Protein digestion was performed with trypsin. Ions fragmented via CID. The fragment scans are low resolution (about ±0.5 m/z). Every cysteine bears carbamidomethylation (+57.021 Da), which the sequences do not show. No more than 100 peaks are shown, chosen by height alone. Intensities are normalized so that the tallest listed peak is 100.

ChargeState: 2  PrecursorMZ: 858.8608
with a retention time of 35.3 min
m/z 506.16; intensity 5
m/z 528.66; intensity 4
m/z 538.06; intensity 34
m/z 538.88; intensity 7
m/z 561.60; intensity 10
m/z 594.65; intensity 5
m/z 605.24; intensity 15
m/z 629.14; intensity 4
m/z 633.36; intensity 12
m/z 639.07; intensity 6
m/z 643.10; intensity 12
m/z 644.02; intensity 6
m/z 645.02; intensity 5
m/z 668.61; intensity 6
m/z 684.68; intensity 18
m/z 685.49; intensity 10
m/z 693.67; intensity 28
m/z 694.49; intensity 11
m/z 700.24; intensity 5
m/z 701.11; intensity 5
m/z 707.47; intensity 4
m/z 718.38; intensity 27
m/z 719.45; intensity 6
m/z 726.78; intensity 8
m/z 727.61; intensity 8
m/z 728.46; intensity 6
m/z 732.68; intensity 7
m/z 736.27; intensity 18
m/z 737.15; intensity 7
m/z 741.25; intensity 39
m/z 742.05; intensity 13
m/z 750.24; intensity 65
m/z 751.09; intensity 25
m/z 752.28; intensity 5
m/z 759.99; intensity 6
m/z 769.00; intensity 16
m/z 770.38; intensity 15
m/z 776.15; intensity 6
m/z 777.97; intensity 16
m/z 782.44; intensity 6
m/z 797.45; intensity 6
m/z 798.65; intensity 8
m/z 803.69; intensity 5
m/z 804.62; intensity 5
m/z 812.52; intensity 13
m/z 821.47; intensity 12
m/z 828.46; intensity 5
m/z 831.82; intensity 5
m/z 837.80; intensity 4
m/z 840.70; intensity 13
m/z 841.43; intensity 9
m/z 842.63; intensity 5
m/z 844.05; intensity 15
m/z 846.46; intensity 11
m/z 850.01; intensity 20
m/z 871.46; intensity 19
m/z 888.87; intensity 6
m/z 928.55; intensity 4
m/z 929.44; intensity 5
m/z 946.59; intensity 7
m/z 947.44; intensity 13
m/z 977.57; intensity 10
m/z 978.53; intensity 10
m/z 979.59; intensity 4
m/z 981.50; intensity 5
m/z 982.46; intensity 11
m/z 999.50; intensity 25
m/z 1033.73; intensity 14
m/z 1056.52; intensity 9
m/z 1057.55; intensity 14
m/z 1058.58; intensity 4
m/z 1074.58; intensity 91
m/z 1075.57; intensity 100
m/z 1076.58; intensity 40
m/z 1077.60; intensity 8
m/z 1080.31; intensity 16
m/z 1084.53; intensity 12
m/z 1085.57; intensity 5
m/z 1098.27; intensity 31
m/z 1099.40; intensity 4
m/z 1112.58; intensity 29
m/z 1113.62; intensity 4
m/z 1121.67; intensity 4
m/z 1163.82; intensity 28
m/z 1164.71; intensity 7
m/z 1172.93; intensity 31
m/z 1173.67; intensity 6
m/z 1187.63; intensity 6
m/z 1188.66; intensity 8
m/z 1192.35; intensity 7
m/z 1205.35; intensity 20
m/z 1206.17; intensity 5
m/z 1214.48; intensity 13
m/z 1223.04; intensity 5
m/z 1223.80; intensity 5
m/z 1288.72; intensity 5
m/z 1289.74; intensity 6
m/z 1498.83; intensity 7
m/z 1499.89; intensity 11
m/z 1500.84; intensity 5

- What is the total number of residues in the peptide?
  Number of residues: 16.

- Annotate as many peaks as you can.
  1112.58 is y11, 718.38 is b6, 999.50 is y10, 850.01 is p-H2O++, 871.46 is y9, 777.97 is b14++, 770.38 is y8, 605.24 is b5, 947.44 is b8, 633.36 is y7, 1084.53 is b9, 821.47 is b15++, 982.46 is y10-NH3, 846.46 is b7, 1056.52 is a9, 719.45 is b6 13C, 828.46 is b7-H2O, 981.50 is y10-H2O, 700.24 is b6-H2O, 1085.57 is b9 13C, 929.44 is b8-H2O, 506.16 is b4, 1113.62 is y11 13C

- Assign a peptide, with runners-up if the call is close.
  DCDDVLQTHPSGTQSG
Match probability: 99%
Not ruled out: none

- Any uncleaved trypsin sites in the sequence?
  No missed sites.